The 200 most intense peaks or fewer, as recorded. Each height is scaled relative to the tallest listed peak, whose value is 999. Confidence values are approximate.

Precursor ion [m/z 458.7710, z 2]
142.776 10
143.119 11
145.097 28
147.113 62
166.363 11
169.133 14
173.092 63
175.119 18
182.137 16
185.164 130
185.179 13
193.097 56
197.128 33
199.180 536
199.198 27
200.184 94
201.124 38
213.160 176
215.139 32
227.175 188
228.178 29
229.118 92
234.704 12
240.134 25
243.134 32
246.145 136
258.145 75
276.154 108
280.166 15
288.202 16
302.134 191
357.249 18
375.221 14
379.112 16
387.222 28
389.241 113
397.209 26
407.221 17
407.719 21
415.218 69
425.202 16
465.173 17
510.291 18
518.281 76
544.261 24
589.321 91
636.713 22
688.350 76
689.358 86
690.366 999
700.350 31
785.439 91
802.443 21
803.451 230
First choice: LLTAEIEK
How sure: 99%
Precursor mass error: -0.3 ppm; Matched intensity: 72%; Protein match: KH domain-containing, RNA-binding, signal transduction-associated protein 1 (KHDRBS1, Q07666); Position in protein: 124-131; Specificity: one end was not made by the enzyme; Residues whose order the peaks leave open: none
Fragment annotation:
147.113  y1
276.154  y2
389.241  y3
518.281  y4
589.321  y5
690.366  y6
803.451  y7
227.175  b2
258.145  y2-H2O
785.439  y7-H2O
510.291  b5-H2O
199.180  a2
145.097  int. TA-CO
173.092  int. TA
197.128  int. LT-H2O
215.139  int. LT
243.134  int. EI
302.134  int. TAE
415.218  int. LTAE
200.184  a2 isotope
228.178  b2 isotope

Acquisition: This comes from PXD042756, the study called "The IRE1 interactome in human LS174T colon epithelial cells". Sample organism: Homo sapiens. Experimental condition: strain: LS174T; material: colon epithelial cell line. The sample was digested using trypsin. The instrument used was Q Exactive. Fragments with a clear isotope pattern were recalculated as singly charged ions.